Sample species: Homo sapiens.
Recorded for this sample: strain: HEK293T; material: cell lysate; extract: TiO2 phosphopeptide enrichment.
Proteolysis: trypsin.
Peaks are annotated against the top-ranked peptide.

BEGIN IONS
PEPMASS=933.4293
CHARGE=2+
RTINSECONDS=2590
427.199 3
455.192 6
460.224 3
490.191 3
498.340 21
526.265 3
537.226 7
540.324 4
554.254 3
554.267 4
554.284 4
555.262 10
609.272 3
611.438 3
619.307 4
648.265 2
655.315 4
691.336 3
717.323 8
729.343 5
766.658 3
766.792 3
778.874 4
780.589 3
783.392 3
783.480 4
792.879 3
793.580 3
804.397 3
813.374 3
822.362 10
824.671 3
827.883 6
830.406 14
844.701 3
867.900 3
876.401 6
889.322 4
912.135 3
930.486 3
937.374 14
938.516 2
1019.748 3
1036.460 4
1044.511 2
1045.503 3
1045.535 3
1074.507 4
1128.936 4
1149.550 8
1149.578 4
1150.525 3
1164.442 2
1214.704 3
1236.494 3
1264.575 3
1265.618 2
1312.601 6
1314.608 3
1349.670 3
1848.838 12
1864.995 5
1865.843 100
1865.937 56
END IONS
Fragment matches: 822.362 (y6); 937.374 (y7); 1036.460 (y8); 1149.550 (y9); 1312.601 (y10); 827.883 (y13 2+); 876.401 (y14 2+); 455.192 (b4); 554.254 (b5); 717.323 (b6); 830.406 (b7); 1044.511 (b9); 1264.575 (b11); 867.900 (y14-NH3 2+); 537.226 (b5-NH3); 813.374 (b7-NH3); 526.265 (a5); 1865.843 (parent)
Shortlist: {"NPDQVYLVDYGLAY[+79.9663]R": "weak, 60%", "NPDQVYLVDY[+79.9663]GLAYR": "weak, 40%"}
Organism: Homo sapiens
Neutral mass: 1864.844 Da